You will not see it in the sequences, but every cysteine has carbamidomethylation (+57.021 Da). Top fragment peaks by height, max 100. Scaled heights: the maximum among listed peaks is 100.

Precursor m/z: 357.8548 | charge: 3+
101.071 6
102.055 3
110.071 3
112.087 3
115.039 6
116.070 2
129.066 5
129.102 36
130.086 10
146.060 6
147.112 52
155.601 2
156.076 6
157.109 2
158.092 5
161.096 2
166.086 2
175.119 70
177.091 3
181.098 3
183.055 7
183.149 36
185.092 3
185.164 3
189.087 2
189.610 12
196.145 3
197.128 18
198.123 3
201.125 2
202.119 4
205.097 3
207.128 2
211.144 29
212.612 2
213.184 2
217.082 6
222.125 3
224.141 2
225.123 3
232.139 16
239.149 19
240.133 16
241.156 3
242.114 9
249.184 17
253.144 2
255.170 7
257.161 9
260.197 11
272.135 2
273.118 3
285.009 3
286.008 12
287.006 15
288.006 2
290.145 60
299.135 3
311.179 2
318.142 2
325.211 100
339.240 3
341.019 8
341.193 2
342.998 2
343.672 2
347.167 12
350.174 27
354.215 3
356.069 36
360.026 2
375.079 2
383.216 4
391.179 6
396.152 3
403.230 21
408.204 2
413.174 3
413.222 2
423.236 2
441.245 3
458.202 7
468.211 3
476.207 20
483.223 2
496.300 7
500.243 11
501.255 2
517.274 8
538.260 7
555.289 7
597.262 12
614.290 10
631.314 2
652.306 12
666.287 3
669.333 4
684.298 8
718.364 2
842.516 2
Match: KQPSNNLDR
Assignment confidence: firm, 99%
Alternative assignments: none close
Elemental formula: C43H74N16O16
Precursor error: -4.0 ppm
Matched intensity: 31%
Cleavages seen: 7 of 8
From protein: Protein kinase C alpha type (PRKCA, P17252)
Location: 325-333
Protein's organism: Homo sapiens
Precursor neutral mass: 1070.543 Da
Ion assignments: y1 +R 175.119; y2 +D 290.145; y3 +L 403.230; y3 2+ 202.119; y4 +N 517.274; y5 +N 631.314; y7 2+ +PS 408.204; b2 +KQ 257.161; b3 +P 354.215; b4 +S 441.245; b5 +N 555.289; b6 +N 669.333; y1-H2O 157.109; y1-NH3 158.092; y2-H2O 272.135; y2-NH3 273.118; y4-NH3 500.243; y5-NH3 614.290; b2-H2O 239.149; b2-NH3 240.133; b4-H2O 423.236; b4-NH3 2+ 212.612; b5-NH3 538.260; b6-NH3 652.306; internal PSN 299.135; Q immonium 101.071; R-NH3 immonium 112.087

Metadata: Taxon: Homo sapiens. The protease here was trypsin. The technique used to fragment the peptides was HCD.